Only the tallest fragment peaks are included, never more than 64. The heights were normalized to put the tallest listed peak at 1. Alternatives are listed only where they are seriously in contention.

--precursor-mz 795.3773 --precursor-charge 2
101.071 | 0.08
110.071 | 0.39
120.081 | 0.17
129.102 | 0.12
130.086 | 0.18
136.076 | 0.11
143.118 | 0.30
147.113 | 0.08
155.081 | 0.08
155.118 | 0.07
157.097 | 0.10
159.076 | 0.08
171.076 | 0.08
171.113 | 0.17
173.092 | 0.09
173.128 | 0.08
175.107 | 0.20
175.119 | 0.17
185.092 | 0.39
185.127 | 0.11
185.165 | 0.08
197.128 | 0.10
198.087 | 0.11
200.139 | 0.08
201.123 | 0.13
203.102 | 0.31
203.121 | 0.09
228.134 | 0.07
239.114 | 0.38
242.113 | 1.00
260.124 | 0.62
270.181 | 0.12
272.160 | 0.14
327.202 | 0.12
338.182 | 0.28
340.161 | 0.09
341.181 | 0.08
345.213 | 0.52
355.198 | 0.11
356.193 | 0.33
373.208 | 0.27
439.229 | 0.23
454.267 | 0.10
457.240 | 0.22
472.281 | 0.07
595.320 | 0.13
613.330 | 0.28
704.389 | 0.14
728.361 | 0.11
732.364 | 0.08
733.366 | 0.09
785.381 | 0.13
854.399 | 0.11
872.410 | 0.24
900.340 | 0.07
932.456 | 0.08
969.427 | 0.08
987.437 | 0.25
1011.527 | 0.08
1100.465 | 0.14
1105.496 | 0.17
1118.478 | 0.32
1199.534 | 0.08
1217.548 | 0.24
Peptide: TTGIVMDSGDGVTHTV
Certainty: confident
Molecular formula: C65H108N18O26S
Monoisotopic mass: 1588.7403 Da
Explained intensity: 76%
Backbone bonds with an ion: 11 of 15
Measured neutral mass: 1588.740 Da
Residues the ladder does not order: G11-V12, H14-V16
Assigned peaks:
- b3-H2O, 242.113
- b3, 260.124
- a4, 345.213
- imm H, 110.071
- b2-H2O, 185.092
- TH internal, 239.114
- y3, 356.193
- y11, 1118.478
- b2, 203.102
- GI-CO internal, 143.118
- y3-H2O, 338.182
- y6, 613.330
- b4, 373.208
- y10, 987.437
- y12, 1217.548
- y9, 872.410
- y4-H2O, 439.229
- y4, 457.240
- a2, 175.107
- GI internal, 171.113
- y11-H2O, 1100.465
- TGI internal, 272.160
- y6-H2O, 595.320
- y2-H2O, 201.123
- y8, 785.381
- GV-CO internal, 129.102
- GIV internal, 270.181
- y7, 728.361
- y9-H2O, 854.399
- b4-H2O, 355.198
- GV internal, 157.097
- b5-H2O, 454.267
- THT internal, 340.161
- y10-H2O, 969.427
- y12-H2O, 1199.534
- TG internal, 159.076
- b5, 472.281

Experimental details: Sample from Homo sapiens. Sample details: material: breast tumour tissue (FFPE) spiked with super-SILAC mix. Note that fragmentation was by HCD.